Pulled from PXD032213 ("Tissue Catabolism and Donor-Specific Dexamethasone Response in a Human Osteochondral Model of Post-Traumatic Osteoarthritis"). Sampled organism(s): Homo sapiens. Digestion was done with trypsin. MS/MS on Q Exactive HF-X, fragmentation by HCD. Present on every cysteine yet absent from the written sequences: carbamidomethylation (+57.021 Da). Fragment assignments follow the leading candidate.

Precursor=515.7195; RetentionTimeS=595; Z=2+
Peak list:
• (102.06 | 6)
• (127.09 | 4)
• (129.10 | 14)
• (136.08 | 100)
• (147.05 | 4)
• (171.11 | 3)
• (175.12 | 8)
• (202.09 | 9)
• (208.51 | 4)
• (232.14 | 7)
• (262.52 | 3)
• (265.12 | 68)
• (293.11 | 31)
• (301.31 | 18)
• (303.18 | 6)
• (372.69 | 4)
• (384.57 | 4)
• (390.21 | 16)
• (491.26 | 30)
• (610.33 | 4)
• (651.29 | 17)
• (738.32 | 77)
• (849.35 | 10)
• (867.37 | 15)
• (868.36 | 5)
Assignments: 175.12 = y_1, 232.14 = y_2, 303.18 = y_3, 390.21 = y_4, 491.26 = y_5, 651.29 = y_6, 738.32 = y_7, 867.37 = y_8, 293.11 = b_2, 849.35 = y_8-H2O, 265.12 = a_2, 102.06 = Imm-E, 136.08 = Imm-Y
First choice: YESCTSAGR - 99%
PTMs: only the fixed ones; Molecular formula: C40H63N13O17S; Monoisotopic mass: 1029.4186 Da; Error: +5.7 ppm; Bonds covered: 8 of 8; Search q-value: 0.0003; Source protein: 72 kDa type IV collagenase (MMP2, P08253); Position in protein: 360-368; Order taken from the database: none